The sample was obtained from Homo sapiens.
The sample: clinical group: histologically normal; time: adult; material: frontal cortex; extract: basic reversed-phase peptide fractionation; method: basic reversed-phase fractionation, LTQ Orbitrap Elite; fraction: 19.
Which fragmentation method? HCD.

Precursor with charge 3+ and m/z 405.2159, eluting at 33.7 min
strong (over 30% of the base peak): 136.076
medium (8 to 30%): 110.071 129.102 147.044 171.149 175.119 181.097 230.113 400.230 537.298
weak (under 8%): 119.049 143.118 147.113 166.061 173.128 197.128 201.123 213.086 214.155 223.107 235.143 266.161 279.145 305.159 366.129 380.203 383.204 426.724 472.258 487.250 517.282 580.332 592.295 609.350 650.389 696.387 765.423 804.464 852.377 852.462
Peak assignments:
* 110.071 = H immonium
* 136.076 = Y immonium
* 173.128 = LS-28 internal
* 201.123 = LS internal
* 213.086 = y2-17
* 230.113 = y2
* 266.161 = HK internal
* 305.159 = y5^2
* 380.203 = HKN internal
* 472.258 = y4
* 517.282 = y9-17^2
* 592.295 = y5-17
* 852.462 = b7-18
Possible identities:
1. YQLSIHKNPN, strong
Modifications: none | Molecular formula: C54H84N16O16 | Calculated monoisotopic mass: 1212.6251 Da | Mass error: +0.6 ppm | Bond coverage: 3 of 9 | Observed mass: 1212.626 Da